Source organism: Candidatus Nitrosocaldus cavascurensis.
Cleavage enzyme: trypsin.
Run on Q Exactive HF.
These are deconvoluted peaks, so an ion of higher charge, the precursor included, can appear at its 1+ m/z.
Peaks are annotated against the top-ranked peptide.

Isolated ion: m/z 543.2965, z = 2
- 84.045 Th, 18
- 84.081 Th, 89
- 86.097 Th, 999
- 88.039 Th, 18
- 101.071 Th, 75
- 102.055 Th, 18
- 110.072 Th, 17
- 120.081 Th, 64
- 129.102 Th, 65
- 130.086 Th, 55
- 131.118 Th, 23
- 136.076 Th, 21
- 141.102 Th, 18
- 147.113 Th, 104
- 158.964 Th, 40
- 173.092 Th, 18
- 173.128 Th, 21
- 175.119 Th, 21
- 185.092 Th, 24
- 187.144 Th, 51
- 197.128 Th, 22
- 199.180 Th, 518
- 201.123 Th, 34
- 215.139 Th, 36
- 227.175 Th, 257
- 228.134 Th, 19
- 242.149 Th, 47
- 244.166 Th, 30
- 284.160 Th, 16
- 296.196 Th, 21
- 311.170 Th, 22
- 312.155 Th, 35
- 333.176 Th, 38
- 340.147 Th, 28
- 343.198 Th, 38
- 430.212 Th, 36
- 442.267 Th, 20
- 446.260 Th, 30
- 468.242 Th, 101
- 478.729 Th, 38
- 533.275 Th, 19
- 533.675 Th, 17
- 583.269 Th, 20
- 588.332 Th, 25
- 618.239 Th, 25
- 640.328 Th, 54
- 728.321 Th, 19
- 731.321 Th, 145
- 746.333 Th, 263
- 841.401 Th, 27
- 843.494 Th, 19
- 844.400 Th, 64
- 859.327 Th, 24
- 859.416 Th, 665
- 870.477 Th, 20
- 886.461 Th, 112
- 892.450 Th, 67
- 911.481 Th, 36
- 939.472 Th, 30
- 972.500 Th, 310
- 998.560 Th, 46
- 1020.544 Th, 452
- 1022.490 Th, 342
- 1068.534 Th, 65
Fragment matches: 86.097 = immonium L/I | 859.416 = y7 | 199.180 = a2 | 972.500 = y8 | 746.333 = y6 | 227.175 = b2 | 147.113 = y1 | 84.081 = immonium K-NH3 | 129.102 = y1-H2O | 130.086 = y1-NH3 | 640.328 = b5 | 333.176 = y3 | 911.481 = a8 | 430.212 = y7^2 | 939.472 = b8 | 446.260 = y4 | 841.401 = y7-H2O | 136.076 = immonium Y | 583.269 = y5 | 728.321 = y6-H2O | 84.045 = immonium E-H2O | 102.055 = immonium E
Interpretation: LLIYDIGEK plus a sodium ion in place of a proton (+21.982 Da), site not determined
ID confidence: high, 90%
Next best: n/a
Protein match: YNCE-like beta-propeller domain-containing protein (NCAV_0415, A0A2K5APS5) | Taxon: Candidatus Nitrosocaldus